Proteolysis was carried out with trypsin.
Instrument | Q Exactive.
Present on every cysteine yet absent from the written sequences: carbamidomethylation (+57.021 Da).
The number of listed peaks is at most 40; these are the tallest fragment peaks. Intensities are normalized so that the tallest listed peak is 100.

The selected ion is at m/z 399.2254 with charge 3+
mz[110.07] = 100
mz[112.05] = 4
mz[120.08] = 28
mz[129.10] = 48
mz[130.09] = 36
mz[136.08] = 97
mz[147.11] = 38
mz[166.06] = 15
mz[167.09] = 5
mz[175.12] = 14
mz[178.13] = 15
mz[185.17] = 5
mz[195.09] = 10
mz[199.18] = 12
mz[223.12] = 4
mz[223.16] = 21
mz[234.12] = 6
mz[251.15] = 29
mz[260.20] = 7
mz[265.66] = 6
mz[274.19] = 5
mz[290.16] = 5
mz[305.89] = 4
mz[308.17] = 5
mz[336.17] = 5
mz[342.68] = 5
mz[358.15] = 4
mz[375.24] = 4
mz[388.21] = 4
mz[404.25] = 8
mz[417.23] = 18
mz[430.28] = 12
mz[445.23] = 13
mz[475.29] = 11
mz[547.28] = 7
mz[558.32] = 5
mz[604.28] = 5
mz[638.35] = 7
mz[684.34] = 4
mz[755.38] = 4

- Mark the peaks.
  {"147.11": "y1", "260.20": "y2", "404.25": "y4", "475.29": "y5", "638.35": "y6", "388.21": "y7^2+", "251.15": "b2", "558.32": "b5", "129.10": "y1-18", "130.09": "y1-17", "223.16": "a2", "167.09": "int(GH-28)", "195.09": "int(GH)", "308.17": "int(HIG)", "358.15": "int(GHY)", "445.23": "int(HIGH)", "110.07": "immonium H", "136.08": "immonium Y"}

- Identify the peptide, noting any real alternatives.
  LHIGHYAGSLK (near certain)

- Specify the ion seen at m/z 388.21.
  The ion at m/z 388.21 is y7^2+, corresponding to the last 7 residues (HYAGSLK), charge 2+.

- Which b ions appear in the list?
  b2 and b5.

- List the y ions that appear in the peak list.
  y1, y2, y4, y5, y6 and y7.

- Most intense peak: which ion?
  At m/z 110.07 the ion is immonium H, which denotes the immonium ion of histidine.